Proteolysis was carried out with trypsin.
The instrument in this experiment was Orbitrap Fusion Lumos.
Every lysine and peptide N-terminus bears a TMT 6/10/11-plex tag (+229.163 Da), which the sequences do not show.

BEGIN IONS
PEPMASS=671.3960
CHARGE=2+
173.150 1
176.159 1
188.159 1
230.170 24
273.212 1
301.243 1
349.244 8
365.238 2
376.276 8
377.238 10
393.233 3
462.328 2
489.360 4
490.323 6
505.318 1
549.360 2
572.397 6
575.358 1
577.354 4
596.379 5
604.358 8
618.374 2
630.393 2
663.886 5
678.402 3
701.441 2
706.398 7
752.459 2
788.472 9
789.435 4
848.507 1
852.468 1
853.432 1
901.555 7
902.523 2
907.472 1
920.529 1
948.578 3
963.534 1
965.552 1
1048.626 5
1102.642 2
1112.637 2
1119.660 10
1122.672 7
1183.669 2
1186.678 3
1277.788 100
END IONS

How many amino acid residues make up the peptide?
The peptide is 7 residues long.

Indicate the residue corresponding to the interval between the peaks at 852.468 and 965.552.
The separation is 113.084, consistent with leucine or isoleucine (L/I) at residue mass 113.084.

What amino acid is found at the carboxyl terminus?
Residue: lysine (K).

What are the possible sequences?
FLSEM(+15.99)LK [0.99]

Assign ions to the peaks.
230.170 is cleaved tag; 377.238 is b1; 788.472 is y5-CH4SO; 376.276 is y1; 349.244 is a1; 901.555 is y6-CH4SO; 706.398 is b4; 490.323 is b2; 572.397 is y3-CH4SO; 789.435 is b5-CH4SO; 577.354 is b3; 489.360 is y2; 678.402 is a4; 701.441 is y4-CH4SO; 462.328 is a2; 902.523 is b6-CH4SO; 549.360 is a3; 852.468 is y5; 965.552 is y6; 853.432 is b5

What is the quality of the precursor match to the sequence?
A theoretical m/z of 671.3963 puts the error at -0.4 ppm.

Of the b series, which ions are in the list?
b1, b2, b3, b4 and b5.

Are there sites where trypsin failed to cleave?
None were missed.